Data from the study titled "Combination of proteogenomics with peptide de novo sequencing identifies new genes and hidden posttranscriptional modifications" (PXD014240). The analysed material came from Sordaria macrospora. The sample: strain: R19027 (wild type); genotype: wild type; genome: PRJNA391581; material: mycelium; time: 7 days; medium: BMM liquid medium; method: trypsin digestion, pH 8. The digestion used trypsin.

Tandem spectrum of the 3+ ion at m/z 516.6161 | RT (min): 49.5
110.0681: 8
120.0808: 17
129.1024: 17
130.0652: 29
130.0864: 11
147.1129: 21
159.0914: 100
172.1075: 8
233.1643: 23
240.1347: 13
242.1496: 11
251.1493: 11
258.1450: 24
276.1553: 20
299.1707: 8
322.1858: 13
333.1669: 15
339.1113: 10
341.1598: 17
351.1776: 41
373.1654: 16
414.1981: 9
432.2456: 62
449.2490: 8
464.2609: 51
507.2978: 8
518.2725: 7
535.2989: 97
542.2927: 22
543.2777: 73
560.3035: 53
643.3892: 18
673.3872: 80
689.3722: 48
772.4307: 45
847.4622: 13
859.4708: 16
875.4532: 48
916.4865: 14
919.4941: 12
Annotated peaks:
- 147.1129: y1
- 276.1553: y2
- 432.2456: y4
- 560.3035: y5
- 673.3872: y6
- 859.4708: y7
- 916.4865: y8
- 351.1776: b3
- 464.2609: b4
- 535.2989: b5
- 689.3722: b7
- 875.4532: b8
- 129.1024: y1-H2O
- 130.0864: y1-NH3
- 258.1450: y2-H2O
- 542.2927: y5-H2O
- 543.2777: y5-NH3
- 333.1669: b3-H2O
- 518.2725: b5-NH3
- 847.4622: a8
- 242.1496: int. LQ
- 251.1493: int. HL
- 299.1707: int. LQG
- 322.1858: int. HLA
- 341.1598: int. PGW
- 414.1981: int. QGVE
- 159.0914: imm. W
Candidate peptides:
1. NVHLAPGWLQGVEK (confidence 99%)
Modified residues: none
Formula: C71H110N20O19
Calculated monoisotopic mass: 1546.8256 Da
Precursor mass error: +0.6 ppm
Intensity explained: 81%
Bonds covered: 10 of 13
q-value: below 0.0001
Protein: Dynein heavy chain, cytoplasmic (SMACR_00761, A0A8S9A2I0)
Order taken from the database: N1-H3, G11-V12